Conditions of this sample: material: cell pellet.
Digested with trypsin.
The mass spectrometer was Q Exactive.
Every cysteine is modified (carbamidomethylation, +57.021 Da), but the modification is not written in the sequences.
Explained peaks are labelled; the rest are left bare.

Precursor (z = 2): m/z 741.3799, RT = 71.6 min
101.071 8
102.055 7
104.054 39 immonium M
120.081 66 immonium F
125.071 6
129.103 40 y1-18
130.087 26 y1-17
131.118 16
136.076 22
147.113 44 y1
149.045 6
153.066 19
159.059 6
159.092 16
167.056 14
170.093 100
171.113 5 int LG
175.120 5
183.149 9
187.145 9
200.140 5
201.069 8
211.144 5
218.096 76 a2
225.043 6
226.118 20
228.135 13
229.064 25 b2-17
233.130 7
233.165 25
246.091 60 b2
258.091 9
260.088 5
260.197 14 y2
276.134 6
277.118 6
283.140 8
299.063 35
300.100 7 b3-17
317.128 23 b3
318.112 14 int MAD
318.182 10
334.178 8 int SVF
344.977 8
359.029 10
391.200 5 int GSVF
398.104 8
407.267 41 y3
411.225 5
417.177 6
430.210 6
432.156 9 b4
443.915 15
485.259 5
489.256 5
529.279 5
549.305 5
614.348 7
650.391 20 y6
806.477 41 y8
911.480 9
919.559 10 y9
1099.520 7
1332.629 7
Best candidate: NMADMLGVGSVFIK
Confidence: high, 99%
Not ruled out: none in contention
Mods: none; Elemental formula: C65H108N16O19S2; Monoisotopic mass: 1480.7418 Da; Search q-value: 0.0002; Observed mass: 1480.745 Da